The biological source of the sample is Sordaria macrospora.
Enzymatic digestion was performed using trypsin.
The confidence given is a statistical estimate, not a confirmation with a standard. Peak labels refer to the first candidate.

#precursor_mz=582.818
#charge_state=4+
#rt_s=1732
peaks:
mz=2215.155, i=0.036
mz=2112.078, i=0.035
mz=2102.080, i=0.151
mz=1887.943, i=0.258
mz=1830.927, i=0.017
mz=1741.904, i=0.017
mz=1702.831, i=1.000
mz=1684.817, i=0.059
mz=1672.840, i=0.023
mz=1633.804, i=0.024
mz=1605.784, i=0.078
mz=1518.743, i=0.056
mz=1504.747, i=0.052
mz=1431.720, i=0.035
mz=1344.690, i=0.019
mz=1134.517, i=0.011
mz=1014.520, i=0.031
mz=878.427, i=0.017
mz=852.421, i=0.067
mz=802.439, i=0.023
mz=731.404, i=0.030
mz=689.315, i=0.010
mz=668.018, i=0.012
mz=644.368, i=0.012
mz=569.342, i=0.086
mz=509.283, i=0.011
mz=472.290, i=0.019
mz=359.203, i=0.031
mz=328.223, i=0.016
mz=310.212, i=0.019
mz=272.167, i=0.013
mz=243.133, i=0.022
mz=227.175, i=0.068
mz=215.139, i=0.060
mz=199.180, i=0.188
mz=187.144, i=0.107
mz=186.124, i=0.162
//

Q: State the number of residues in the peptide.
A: Residues: 23.

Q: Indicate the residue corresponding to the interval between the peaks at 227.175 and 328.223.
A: The separation is 101.048, consistent with threonine (T) at residue mass 101.048.

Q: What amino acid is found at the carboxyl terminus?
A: Arginine, R.

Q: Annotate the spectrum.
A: 272.167 is y2 +PR, 359.203 is y3 +S, 472.290 is y4 +I, 569.342 is y5 +P, 1014.520 is y10, 1344.690 is y13 +SSR, 1431.720 is y14 +S, 1518.743 is y15 +S, 1605.784 is y16 +S, 1702.831 is y17 +P, 1830.927 is y18 +K, 1887.943 is y19 +G, 2102.080 is y21 +TI, 2215.155 is y22 +L, 227.175 is b2 +LL, 328.223 is b3 +T, 1684.817 is y17-H2O, 310.212 is b3-H2O, 1741.904 is b18-H2O, 199.180 is a2, 186.124 is GK internal, 187.144 is LT-CO internal, 215.139 is LT internal

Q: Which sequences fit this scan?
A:
- LLTIGKPSSSSSRPSSSSPISPR (99%)

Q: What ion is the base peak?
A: The signal at m/z 1702.831 corresponds to y17, namely the last 17 residues (PSSSSSRPSSSSPISPR), charge 1+.

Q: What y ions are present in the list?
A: y2, y3, y4, y5, y10, y13, y14, y15, y16, y17, y18, y19, y21 and y22.

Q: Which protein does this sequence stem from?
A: T6SS Phospholipase effector Tle1-like catalytic domain-containing protein (SMACR_02051, A0A8S8ZWN8), residues 395 to 417.